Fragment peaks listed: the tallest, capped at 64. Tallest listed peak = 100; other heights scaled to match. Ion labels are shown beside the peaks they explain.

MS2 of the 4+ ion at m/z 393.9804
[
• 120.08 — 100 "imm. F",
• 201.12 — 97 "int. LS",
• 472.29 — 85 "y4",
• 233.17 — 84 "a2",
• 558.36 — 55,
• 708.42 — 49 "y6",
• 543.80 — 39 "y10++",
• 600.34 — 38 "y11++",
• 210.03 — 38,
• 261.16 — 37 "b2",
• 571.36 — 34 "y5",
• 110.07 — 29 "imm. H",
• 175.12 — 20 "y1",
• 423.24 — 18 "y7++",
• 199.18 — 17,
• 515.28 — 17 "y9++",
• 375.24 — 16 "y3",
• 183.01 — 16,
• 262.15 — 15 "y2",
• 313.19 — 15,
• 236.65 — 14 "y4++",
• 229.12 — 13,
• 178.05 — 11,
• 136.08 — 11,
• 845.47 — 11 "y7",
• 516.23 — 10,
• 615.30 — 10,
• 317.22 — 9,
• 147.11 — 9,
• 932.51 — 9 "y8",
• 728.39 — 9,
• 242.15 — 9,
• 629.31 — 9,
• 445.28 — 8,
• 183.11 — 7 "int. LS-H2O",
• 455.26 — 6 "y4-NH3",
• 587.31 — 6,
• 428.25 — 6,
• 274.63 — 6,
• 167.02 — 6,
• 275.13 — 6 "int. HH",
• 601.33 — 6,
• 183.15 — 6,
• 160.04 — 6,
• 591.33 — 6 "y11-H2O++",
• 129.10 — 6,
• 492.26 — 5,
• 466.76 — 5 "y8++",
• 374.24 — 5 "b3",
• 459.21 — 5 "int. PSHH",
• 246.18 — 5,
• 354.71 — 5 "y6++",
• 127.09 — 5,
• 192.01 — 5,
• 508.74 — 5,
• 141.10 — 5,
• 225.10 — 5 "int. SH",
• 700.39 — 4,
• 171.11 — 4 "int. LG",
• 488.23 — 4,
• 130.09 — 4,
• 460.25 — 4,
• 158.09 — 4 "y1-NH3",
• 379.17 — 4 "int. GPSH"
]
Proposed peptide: IFILGPSHHVPLSR (prob. 99%)
Explained intensity: 69%
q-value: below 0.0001
Source protein: Protein MEMO1 (MEMO1, Q9Y316)
Position in protein: 74-87
Organism: Homo sapiens
Neutral mass: 1571.892 Da

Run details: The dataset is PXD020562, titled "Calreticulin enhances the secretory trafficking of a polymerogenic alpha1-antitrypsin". Sample from Homo sapiens. Experimental condition: strain: Huh7.5; material: hepatoma cells; treatment: transfected with eYFP-ATZ; extract: GFP-Trap pull-down of eYFP-ATZ. Peptides were generated by digestion with trypsin. Fragmentation technique: HCD.